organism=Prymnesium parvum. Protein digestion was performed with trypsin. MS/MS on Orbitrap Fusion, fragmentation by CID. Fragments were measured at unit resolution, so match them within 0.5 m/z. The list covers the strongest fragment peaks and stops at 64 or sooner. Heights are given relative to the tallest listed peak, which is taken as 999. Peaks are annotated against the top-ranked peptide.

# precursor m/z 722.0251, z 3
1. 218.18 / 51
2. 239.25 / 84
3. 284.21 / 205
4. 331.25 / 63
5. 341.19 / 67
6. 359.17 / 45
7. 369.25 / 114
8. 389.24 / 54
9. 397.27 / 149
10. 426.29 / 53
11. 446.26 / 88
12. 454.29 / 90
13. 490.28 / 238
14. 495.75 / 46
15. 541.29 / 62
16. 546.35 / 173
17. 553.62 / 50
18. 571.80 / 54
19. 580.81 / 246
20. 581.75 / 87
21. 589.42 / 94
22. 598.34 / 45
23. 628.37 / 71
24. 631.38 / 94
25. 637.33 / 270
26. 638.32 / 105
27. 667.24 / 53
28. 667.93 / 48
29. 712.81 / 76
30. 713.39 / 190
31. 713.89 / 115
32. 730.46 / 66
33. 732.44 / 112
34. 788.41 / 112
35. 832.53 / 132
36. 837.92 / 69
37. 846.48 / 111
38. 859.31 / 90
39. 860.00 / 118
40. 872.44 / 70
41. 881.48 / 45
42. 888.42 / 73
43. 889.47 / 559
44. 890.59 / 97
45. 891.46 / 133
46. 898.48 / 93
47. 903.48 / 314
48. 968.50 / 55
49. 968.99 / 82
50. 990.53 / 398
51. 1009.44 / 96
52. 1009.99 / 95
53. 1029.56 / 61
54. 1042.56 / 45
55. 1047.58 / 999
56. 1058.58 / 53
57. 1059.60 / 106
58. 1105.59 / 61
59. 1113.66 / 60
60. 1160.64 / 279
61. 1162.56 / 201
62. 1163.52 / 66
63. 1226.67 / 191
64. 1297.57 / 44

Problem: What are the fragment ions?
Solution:
389.24,y3
446.26,b8²⁺
490.28,y4
589.42,y5
628.37,y12-H2O²⁺
637.33,y12²⁺
788.41,b15²⁺
832.53,y7
837.92,b16²⁺
872.44,y8-NH3
888.42,b17²⁺
889.47,y8
890.59,y8 isotope
891.46,b8
990.53,b9 or y18²⁺
1009.44,b19²⁺
1042.56,y10-NH3
1059.60,y10
1105.59,b10
1162.56,b11
1163.52,b11 isotope

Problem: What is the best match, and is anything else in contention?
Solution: LAAQQDTYVDGLGNEVTLEK 0.99

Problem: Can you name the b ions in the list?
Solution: b8, b10, b11, b15, b16, b17 and b19.